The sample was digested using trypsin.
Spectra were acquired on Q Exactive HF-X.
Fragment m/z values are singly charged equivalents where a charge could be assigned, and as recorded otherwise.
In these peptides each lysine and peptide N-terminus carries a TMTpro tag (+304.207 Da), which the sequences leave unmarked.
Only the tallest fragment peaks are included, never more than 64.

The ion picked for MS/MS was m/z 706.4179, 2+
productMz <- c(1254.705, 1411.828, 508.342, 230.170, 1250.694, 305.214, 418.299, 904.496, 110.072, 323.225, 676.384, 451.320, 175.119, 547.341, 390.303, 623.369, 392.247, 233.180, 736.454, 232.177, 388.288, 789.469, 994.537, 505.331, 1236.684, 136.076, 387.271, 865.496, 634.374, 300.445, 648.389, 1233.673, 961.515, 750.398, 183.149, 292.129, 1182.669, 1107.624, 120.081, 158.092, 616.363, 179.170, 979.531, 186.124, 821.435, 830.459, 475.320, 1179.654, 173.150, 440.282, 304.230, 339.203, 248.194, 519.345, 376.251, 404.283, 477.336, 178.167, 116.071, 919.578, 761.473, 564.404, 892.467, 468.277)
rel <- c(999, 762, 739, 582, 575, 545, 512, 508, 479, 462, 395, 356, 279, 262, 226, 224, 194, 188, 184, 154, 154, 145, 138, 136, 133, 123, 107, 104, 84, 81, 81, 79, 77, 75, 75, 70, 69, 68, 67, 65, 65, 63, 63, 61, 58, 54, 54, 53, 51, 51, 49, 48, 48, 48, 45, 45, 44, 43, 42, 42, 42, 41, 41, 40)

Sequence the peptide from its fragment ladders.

The precursor at m/z 706.4179, charge 2+, has a neutral mass of 1410.821 Da.

y ions read from the C-terminal end; the starting point is water plus a proton (19.018):
y1 451.320: +432.302 = K(+304.21)
y2 508.342: +57.022 = G
y3 623.369: +115.027 = D
y4 736.454: +113.085 = L/I
y5 865.496: +129.042 = E
y6 994.537: +129.041 = E
The gap from the last y ion to the whole peptide (MH+) is 417.29, which corresponds to L/I with the terminal +304.21

b series, read from the N-terminus, starting from a proton (1.007):
b1 418.299: +417.292 = L/I with the terminal +304.21
b2 547.341: +129.042 = E
b3 676.384: +129.043 = E
b4 789.469: +113.085 = L/I
b5 904.496: +115.027 = D
b6 961.515: +57.019 = G
Delta mass, final b ion to full peptide (MH+ minus water): 432.30 = K(+304.21)

We match the spectrum to LEELDGK, calculated mass 1410.822 Da. These steps cannot tell L from I.

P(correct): 99%
Explained peaks:
451.32 y(1)
508.34 y(2)
623.37 y(3)
736.45 y(4)
865.50 y(5)
994.54 y(6)
418.30 b(1)
547.34 b(2)
676.38 b(3)
789.47 b(4)
904.50 b(5)
961.52 b(6)
390.30 a(1)
519.35 a(2)
648.39 a(3)
761.47 a(4)
1411.83 precursor
305.21 whole tag